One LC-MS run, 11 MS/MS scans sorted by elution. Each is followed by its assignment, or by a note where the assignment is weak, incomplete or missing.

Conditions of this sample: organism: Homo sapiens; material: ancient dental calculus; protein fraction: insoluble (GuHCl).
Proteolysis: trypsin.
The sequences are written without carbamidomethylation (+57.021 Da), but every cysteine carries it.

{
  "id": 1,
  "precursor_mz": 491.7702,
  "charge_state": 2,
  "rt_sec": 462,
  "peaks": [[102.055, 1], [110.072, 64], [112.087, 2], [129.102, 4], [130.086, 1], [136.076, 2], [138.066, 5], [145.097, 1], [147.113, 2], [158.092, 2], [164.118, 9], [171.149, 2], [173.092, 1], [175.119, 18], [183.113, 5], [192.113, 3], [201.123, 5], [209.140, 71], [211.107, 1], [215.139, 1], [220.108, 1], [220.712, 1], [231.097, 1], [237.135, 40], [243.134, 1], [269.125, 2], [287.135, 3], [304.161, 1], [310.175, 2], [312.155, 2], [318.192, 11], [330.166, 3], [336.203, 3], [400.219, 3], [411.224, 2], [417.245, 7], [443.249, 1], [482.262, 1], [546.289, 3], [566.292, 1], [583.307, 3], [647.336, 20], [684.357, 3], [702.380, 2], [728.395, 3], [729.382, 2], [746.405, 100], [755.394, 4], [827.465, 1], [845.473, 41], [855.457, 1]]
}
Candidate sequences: unassigned

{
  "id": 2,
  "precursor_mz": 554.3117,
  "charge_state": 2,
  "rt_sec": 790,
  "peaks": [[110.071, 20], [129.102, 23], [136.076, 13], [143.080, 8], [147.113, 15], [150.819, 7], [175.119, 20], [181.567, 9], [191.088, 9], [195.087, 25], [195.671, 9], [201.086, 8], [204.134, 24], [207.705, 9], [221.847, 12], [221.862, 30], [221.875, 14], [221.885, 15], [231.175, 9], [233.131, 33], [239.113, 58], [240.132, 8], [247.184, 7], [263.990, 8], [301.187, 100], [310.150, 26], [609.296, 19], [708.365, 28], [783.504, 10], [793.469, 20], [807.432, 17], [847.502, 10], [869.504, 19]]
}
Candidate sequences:
- THAIGQ(+0.98)VVPGK: highly likely
Bonds covered: 7 of 10; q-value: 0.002; Order not shown by the fragments: T1-H2, I4-Q6
Identified fragments: 110.07: immonium H, 129.10: y1-H2O, 147.11: y1, 204.13: y2, 239.11: b2, 301.19: y3, 310.15: b3, 609.30: b6, 708.37: b7, 807.43: b8, 869.50: y9

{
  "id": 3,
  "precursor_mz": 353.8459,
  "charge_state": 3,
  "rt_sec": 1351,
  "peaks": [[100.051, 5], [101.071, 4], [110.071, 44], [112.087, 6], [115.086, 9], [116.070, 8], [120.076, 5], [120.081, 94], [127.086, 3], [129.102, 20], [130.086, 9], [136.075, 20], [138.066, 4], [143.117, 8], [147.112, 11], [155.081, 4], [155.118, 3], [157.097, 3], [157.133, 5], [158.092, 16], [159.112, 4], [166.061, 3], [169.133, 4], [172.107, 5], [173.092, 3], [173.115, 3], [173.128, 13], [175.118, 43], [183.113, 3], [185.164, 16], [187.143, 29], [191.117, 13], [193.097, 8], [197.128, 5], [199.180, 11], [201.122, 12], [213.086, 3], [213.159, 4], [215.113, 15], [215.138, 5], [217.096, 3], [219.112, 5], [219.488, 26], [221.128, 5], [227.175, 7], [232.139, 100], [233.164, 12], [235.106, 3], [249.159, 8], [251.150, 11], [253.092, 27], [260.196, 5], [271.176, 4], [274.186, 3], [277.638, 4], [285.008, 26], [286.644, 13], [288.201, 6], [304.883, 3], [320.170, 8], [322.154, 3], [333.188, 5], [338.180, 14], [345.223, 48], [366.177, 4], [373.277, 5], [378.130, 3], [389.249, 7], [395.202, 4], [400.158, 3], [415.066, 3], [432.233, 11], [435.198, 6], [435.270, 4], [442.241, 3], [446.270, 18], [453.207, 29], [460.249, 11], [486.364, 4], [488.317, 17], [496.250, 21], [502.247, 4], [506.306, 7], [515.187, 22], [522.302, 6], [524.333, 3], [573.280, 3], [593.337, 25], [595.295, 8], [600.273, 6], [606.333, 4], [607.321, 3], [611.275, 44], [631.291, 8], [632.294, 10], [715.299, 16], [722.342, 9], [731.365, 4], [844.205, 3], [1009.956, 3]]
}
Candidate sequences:
- SLHN(+0.98)FDIGR: almost certain
Bonds covered: 7 of 8; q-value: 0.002; Order not shown by the fragments: S1-L2
Identified fragments: 110.07: immonium H, 112.09: immonium R-NH3, 120.08: immonium F, 158.09: y1-NH3, 173.12: y3^2, 173.13: a2, 175.12: y1, 183.11: b2-H2O, 201.12: b2, 215.11: y2-NH3, 232.14: y2, 251.15: LH internal, 253.09: HN(+0.98) internal, 320.17: b3-H2O, 338.18: b3, 345.22: y3, 366.18: LHN(+0.98) internal, 378.13: N(+0.98)FD internal, 400.16: HN(+0.98)F internal, 435.20: b4-H2O, 442.24: y4-H2O, 453.21: b4, 460.25: y4, 515.19: HN(+0.98)FD internal, 600.27: b5, 607.32: y5, 715.30: b6, 722.34: y6

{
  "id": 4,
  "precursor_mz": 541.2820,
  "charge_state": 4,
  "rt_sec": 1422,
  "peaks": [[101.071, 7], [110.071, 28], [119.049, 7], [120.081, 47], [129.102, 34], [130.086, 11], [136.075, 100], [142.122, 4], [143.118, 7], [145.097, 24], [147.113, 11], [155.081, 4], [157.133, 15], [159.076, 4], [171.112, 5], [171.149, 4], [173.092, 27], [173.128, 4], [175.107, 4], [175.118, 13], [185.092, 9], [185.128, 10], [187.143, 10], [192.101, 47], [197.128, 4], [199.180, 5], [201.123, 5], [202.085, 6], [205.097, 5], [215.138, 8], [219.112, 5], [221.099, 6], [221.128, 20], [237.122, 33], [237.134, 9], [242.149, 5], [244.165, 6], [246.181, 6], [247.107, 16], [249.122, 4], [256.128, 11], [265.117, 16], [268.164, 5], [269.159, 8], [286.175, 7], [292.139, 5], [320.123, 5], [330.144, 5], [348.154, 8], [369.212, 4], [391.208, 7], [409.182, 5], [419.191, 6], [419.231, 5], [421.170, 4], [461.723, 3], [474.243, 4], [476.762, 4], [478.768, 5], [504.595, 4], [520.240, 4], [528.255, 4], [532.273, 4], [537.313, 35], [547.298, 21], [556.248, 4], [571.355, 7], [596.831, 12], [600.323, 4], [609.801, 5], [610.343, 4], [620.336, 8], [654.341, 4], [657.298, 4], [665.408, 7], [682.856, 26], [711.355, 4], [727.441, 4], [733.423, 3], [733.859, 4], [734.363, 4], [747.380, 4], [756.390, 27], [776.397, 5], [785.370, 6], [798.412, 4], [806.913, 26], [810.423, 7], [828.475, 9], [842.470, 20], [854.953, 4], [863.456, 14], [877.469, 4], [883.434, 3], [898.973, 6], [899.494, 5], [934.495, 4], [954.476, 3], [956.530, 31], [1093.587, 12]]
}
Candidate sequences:
- YTTALTFGN(+0.98)VHGAYKPGHVK: almost certain
Bonds covered: 15 of 19; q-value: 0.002; Order not shown by the fragments: Y1-T2, G12-A13, P16-H18
Identified fragments: 110.07: immonium H, 120.08: immonium F, 129.10: y1-H2O, 130.09: y1-NH3, 136.08: immonium Y, 145.10: TA-CO internal, 147.11: y1, 155.08: PG internal, 157.13: AL-CO internal, 173.09: TA internal, 185.13: AL internal, 187.14: LT-CO internal, 197.13: LT-H2O internal, 205.10: FG internal, 215.14: LT internal, 221.13: TF-CO internal, 237.12: a2, 237.13: VH internal, 246.18: y2, 247.11: b2-H2O, 249.12: TF internal, 265.12: b2, 268.16: TAL-H2O internal, 269.16: y5^2, 286.18: TAL internal, 292.14: PGH internal, 320.12: FGN(+0.98) internal, 348.15: b3-H2O, 391.21: PGHV internal, 409.18: GN(+0.98)VH internal, 419.19: b4-H2O, 419.23: LTFG internal, 421.17: TFGN(+0.98) internal, 478.77: y9^2, 504.60: y14^3, 532.27: b5-H2O, 537.31: y5, 547.30: y10^2, 596.83: y11^2, 654.34: y12^2, 665.41: y6, 682.86: y13^2, 756.39: y14^2, 806.91: y15^2, 828.48: y7, 863.46: y16^2, 898.97: y17^2, 956.53: y9, 1093.59: y10

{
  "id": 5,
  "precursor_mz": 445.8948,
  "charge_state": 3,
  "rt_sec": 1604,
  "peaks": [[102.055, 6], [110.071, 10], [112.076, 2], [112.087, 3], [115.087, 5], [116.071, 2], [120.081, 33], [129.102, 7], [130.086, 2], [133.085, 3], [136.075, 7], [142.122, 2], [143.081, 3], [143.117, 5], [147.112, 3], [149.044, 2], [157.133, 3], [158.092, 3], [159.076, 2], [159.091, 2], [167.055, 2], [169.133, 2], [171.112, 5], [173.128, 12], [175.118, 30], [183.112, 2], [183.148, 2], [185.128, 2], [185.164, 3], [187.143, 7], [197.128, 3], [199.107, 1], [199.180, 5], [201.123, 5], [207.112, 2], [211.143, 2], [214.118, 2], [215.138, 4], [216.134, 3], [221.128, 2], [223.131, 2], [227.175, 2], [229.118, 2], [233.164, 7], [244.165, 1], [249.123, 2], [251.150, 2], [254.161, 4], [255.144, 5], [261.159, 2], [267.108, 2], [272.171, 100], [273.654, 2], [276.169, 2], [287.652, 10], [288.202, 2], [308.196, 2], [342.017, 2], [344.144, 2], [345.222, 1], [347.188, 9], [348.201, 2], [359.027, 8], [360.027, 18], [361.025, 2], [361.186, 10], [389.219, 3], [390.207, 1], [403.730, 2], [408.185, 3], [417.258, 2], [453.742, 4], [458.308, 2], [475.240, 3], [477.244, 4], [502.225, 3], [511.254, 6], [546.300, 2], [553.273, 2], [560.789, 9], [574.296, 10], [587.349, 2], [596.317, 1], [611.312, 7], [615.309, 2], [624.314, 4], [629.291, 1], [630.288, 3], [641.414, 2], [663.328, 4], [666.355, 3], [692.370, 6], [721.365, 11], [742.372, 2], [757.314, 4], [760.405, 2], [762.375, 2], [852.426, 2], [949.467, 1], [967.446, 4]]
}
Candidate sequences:
- PPLHEFLDDPR: almost certain
Bonds covered: 8 of 10; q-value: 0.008; Order not shown by the fragments: P1-L3
Identified fragments: 102.06: immonium E, 110.07: immonium H, 112.09: immonium R-NH3, 120.08: immonium F, 158.09: y1-NH3, 175.12: y1, 183.15: PL-CO internal, 201.12: LD-CO internal, 211.14: PL internal, 223.13: b4^2, 229.12: LD internal, 233.16: FL-CO internal, 251.15: LH internal, 254.16: y2-H2O, 255.14: y2-NH3, 261.16: FL internal, 267.11: HE internal, 272.17: y2, 287.65: b5^2, 308.20: b3, 344.14: LDD internal, 348.20: PLH internal, 361.19: b6^2, 475.24: b8^2, 477.24: PLHE internal, 502.23: y4, 546.30: a5, 574.30: b5, 615.31: y5, 624.31: PLHEF internal, 721.37: b6, 762.38: y6, 949.47: b8

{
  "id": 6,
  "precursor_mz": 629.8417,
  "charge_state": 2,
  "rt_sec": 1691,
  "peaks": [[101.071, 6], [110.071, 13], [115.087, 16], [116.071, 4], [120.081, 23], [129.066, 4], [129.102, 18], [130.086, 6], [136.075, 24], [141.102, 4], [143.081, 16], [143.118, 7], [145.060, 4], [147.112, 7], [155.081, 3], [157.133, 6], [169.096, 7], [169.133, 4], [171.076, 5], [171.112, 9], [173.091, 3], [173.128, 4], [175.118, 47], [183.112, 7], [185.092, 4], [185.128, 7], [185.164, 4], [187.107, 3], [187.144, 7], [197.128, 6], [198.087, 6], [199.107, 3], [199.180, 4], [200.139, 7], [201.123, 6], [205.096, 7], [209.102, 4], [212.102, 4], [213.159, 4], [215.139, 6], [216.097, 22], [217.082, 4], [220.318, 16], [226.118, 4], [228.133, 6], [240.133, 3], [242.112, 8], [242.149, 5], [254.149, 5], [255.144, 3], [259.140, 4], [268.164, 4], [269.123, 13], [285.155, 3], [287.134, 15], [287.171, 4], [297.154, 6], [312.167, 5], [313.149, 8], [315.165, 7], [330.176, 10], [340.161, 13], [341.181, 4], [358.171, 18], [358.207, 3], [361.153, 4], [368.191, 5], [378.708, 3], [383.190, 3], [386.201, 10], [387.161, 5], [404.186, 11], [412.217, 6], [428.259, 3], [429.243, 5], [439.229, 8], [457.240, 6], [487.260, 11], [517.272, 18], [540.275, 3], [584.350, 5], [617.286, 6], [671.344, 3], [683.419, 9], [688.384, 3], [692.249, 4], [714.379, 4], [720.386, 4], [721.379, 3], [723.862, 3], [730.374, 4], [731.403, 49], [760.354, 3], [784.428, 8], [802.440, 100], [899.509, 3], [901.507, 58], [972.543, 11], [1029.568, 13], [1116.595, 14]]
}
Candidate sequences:
- AASGAVATIINN(+0.98)R: highly likely
Bonds covered: 9 of 12; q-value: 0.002; Order not shown by the fragments: T8-I9, N11-N12
Identified fragments: 101.07: GA-CO internal, 115.09: a2, 129.07: GA internal, 143.08: b2, 143.12: AV-CO internal, 145.06: SG internal, 155.08: AT-H2O internal, 171.11: AV internal, 173.09: AT internal, 175.12: y1, 187.14: TI-CO internal, 197.13: TI-H2O internal, 198.09: ASG-H2O internal, 200.14: IN-CO internal, 212.10: b3-H2O, 215.14: TI internal, 216.10: ASG internal, 228.13: IN internal, 242.15: AVA internal, 259.14: a4, 269.12: b4-H2O, 287.13: b4, 315.17: SGAV internal, 330.18: a5, 340.16: b5-H2O, 358.17: b5, 387.16: y3-NH3, 404.19: y3, 429.24: a6, 439.23: b6-H2O, 457.24: b6, 517.27: y4, 714.38: y6-NH3, 731.40: y6, 784.43: y7-H2O, 802.44: y7, 901.51: y8, 972.54: y9, 1029.57: y10, 1116.60: y11

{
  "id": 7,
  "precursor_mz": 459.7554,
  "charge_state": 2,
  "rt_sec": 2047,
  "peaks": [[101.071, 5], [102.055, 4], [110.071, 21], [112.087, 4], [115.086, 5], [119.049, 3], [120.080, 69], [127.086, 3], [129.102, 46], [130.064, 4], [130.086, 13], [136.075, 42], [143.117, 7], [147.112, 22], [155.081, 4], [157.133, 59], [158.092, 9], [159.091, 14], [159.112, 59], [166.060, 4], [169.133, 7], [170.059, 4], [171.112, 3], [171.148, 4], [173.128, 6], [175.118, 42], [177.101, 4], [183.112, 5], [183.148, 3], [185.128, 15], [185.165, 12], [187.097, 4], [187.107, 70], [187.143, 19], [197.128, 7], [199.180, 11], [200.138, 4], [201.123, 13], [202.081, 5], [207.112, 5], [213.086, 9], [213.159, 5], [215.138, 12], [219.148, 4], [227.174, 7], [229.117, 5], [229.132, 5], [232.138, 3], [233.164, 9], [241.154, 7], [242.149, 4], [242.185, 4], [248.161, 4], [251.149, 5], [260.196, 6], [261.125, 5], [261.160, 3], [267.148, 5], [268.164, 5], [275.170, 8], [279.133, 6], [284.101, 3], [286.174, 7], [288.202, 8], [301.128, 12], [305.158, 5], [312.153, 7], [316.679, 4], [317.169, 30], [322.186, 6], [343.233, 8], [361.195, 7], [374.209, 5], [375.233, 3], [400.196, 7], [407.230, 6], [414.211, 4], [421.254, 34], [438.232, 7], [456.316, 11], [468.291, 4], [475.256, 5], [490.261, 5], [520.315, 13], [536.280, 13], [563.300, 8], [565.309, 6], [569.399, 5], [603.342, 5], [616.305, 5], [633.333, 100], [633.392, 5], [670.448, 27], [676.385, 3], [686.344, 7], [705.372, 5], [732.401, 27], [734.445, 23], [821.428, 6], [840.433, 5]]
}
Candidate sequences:
- SVVPN(+0.98)VFR: almost certain
Bonds covered: 6 of 7; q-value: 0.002; Order not shown by the fragments: S1-V2
Identified fragments: 112.09: immonium R-NH3, 120.08: immonium F, 158.09: y1-NH3, 159.11: a2, 175.12: y1, 187.11: b2, 268.16: b3-H2O, 286.17: b3, 305.16: y2-NH3, 312.15: VPN(+0.98) internal, 317.17: y5^2, 322.19: y2, 421.25: y3, 536.28: y4, 616.31: y5-NH3, 633.33: y5, 732.40: y6

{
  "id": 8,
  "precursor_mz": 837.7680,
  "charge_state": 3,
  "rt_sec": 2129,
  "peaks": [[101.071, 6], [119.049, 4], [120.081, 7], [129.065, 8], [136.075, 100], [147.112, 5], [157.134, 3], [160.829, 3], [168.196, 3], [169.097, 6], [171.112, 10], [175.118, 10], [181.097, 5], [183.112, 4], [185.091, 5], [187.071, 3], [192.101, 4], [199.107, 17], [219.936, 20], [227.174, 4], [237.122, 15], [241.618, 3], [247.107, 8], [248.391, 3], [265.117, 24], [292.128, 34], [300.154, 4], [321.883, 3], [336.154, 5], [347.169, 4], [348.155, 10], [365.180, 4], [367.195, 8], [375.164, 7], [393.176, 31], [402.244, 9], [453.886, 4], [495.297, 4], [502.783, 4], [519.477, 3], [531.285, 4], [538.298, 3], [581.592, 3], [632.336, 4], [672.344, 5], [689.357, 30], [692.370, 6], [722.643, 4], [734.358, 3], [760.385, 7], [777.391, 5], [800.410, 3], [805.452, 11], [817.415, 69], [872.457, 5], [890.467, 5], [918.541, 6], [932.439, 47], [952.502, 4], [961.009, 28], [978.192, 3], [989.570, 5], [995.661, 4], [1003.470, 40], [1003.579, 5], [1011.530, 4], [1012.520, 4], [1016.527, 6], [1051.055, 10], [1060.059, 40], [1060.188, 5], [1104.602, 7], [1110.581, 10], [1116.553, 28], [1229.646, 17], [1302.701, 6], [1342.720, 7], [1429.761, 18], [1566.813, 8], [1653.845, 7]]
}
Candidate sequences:
- GAYTPTPAVSHSILLAN(+0.98)GAGTEAGVR: almost certain
Bonds covered: 20 of 25; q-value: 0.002; Order not shown by the fragments: G1-A2, P7-V9, A23-V25
Identified fragments: 101.07: a2, 129.07: b2, 136.08: immonium Y, 169.10: PA internal, 171.11: AV internal, 175.12: y1, 181.10: TP-H2O internal, 187.07: AN(+0.98) internal, 199.11: TP internal, 227.17: IL internal, 237.12: YT-CO internal, 247.11: YT-H2O internal, 265.12: YT internal, 292.13: b3, 300.15: TPT internal, 336.15: AYT internal, 365.18: a4, 367.20: PTPA internal, 375.16: b4-H2O, 393.18: b4, 402.24: y4, 531.29: y5, 632.34: y6, 689.36: y7, 760.39: y8, 817.42: y9, 932.44: y10, 952.50: y20-NH3^2, 961.01: y20^2, 1003.47: y11, 1011.53: y21^2, 1051.06: y22-H2O^2, 1060.06: y22^2, 1110.58: y23^2, 1116.55: y12, 1229.65: y13, 1342.72: y14, 1429.76: y15, 1566.81: y16, 1653.85: y17

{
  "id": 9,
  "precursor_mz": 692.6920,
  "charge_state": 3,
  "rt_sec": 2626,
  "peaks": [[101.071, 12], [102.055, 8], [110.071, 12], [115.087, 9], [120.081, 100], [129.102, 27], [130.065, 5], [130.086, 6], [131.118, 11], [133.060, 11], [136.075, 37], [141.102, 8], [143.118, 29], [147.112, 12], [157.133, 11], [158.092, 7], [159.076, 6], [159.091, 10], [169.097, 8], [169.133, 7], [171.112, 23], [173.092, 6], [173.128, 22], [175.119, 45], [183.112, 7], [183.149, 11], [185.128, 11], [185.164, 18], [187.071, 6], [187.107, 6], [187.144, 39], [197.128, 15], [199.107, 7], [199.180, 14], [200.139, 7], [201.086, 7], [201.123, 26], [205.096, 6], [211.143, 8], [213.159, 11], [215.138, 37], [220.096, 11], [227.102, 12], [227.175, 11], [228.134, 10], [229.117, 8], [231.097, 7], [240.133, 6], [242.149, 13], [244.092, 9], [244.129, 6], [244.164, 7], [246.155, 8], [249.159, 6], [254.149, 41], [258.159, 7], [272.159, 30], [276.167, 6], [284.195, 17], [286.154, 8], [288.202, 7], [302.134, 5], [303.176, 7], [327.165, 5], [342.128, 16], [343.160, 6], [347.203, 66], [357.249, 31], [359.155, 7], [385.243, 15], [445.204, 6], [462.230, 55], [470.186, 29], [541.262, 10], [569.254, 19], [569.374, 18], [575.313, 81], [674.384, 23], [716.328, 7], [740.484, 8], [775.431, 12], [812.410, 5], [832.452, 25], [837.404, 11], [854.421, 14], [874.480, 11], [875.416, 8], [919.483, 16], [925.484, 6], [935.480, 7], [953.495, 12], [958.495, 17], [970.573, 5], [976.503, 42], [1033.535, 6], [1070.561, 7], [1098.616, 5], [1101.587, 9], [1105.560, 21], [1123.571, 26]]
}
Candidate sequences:
- ITGLPENQ(+0.98)VFGSGTVLDTAR: about even
- ITGLPEN(+0.98)QVFGSGTVLDTAR: about even
These differ only in where the modification sits.
Identified fragments for the leading candidate: 102.06: immonium E, 120.08: immonium F, 143.12: GL-CO internal, 158.09: y1-NH3, 159.08: TG internal, 171.11: GL internal, 173.09: TA internal, 173.13: TV-CO internal, 175.12: y1, 183.11: TV-H2O internal, 183.15: LP-CO internal, 185.16: VL-CO internal, 187.14: a2, 197.13: b2-H2O, 199.11: PE-CO internal, 201.12: TV internal, 205.10: FG internal, 211.14: LP internal, 213.16: VL internal, 215.14: b2, 227.10: PE internal, 229.12: Q(+0.98)V internal, 244.09: EN internal, 244.16: a3, 246.16: y2, 254.15: b3-H2O, 272.16: b3, 343.16: NQ(+0.98)V internal, 347.20: y3, 357.25: a4, 385.24: b4, 445.20: y4-NH3, 462.23: y4, 470.19: PENQ(+0.98) internal, 569.25: PENQ(+0.98)V internal, 575.31: y5, 674.38: y6, 716.33: PENQ(+0.98)VF internal, 775.43: y7, 832.45: y8, 837.40: b8-NH3, 854.42: b8, 919.48: y9, 935.48: b9-H2O, 953.50: b9, 958.50: y10-H2O, 976.50: y10, 1105.56: y11-H2O, 1123.57: y11

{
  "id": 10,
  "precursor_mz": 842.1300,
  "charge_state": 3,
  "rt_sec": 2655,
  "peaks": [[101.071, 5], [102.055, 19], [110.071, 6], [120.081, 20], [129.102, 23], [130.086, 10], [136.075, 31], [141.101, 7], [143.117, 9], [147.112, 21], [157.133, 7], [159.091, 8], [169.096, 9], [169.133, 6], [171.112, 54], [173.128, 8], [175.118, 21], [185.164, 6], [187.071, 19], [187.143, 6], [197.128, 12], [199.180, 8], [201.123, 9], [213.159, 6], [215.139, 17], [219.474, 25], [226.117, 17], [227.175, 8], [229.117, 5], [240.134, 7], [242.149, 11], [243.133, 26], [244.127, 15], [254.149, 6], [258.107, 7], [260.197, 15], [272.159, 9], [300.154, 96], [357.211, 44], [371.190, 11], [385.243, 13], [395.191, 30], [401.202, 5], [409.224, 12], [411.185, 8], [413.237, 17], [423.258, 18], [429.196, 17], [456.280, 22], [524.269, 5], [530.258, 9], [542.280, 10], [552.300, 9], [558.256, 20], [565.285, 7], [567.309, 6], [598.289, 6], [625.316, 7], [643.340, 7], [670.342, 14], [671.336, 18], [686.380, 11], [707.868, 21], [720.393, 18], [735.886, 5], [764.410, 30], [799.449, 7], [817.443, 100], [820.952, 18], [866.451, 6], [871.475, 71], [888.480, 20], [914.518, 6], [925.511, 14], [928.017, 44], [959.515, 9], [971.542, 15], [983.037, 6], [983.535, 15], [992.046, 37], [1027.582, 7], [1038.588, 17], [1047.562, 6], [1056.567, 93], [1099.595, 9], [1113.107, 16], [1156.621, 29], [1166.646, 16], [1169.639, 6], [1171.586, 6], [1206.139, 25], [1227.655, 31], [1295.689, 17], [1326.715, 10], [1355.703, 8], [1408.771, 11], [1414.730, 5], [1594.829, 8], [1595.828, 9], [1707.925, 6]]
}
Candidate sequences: unidentified

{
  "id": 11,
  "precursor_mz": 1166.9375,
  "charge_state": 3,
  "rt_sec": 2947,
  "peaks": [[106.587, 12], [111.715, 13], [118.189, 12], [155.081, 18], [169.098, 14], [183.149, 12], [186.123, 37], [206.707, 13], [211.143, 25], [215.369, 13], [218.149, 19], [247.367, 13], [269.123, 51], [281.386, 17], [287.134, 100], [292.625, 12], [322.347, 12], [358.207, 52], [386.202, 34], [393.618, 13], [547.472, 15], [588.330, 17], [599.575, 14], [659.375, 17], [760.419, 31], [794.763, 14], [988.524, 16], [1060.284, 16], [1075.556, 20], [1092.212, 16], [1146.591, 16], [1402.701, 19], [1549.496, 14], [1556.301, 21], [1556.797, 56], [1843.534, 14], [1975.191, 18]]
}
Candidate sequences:
- ATNVPLVAEQYEPAHGVFIGASVASEVTAAALDAK at M+2: more likely than not
- ATNVPLVAEQ(+0.98)YEPAHGVFIGASVASEVTAAALDAK at M+1: less likely
Either deamidation, or the instrument picked a heavier isotope.
Identified fragments for the leading candidate: 155.08: b2-H2O, 169.10: PA internal, 183.15: PL-CO internal, 211.14: PL internal, 218.15: y2, 269.12: b3-H2O, 287.13: b3, 358.21: a4, 386.20: b4, 588.33: y6, 659.38: y7, 760.42: y8, 988.52: y10, 1075.56: y11, 1146.59: y12, 1556.30: y31^2, 1556.80: y17-NH3